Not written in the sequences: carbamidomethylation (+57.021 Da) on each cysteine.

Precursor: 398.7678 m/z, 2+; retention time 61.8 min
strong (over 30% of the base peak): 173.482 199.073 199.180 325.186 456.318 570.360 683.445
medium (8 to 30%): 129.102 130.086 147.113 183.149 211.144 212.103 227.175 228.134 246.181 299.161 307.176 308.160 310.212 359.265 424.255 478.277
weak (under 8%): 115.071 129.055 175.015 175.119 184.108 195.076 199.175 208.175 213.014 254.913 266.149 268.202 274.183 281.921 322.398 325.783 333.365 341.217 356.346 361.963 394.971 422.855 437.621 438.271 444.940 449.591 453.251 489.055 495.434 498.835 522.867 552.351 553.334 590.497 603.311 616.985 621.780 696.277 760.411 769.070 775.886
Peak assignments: 147.113 y1 | 246.181 y2 | 359.265 y3 | 456.318 y4 | 570.360 y5 | 683.445 y6 | 227.175 b2 | 341.217 b3 | 438.271 b4 | 129.102 y1-H2O | 130.086 y1-NH3 | 553.334 y5-NH3 | 199.180 a2 | 183.149 internal PI-CO | 184.108 internal NP-CO | 211.144 internal PI | 212.103 internal NP | 228.134 internal LN | 310.212 internal PIV | 325.186 internal LNP | 424.255 internal NPIV
Peptide call: LLNPIVK [99%]
Monoisotopic mass: 795.5218 Da
Precursor error: -1.0 ppm
Explained intensity: 57%
Backbone bonds with an ion: 6 of 6
Protein's organism: Chlamydomonas reinhardtii
Observed mass: 795.521 Da
Stretches of unproven order: none

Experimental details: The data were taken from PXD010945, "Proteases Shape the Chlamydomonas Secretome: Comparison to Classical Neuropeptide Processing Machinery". Origin (species): Chlamydomonas reinhardtii. The peptides result from digestion with trypsin. MS2 spectra: HCD, acquired on Orbitrap Fusion.